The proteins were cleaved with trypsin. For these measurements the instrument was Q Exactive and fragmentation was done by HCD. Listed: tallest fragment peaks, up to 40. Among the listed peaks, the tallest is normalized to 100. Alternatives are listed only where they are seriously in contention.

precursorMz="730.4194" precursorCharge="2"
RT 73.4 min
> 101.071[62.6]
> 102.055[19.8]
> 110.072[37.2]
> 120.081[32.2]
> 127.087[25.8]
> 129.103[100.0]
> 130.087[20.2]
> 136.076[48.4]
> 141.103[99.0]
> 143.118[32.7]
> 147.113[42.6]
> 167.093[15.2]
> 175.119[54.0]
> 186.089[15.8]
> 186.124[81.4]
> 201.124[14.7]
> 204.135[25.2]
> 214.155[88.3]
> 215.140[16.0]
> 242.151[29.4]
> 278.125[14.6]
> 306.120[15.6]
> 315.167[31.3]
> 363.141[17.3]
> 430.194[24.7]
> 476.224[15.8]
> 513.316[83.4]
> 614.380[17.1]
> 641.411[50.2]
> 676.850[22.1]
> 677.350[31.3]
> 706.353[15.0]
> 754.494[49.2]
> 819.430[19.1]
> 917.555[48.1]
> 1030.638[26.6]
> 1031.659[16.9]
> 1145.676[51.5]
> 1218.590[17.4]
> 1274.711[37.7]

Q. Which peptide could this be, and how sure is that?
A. (+57.02)-KEDLYLKPIQR (prob. 0.85); something else (prob. 0.15)

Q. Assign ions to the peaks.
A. 101.071 imm Q, 102.055 imm E, 136.076 imm Y, 175.119 y1, 186.124 b1, 214.155 int. IQ-CO, 242.151 int. IQ, 315.167 b2, 430.194 b3, 513.316 y4, 641.411 y5, 754.494 y6, 819.430 b6, 917.555 y7, 1030.638 y8, 1145.676 y9, 1274.711 y10

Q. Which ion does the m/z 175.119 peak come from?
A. m/z 175.119: y1, the last residue (R), charge 1+.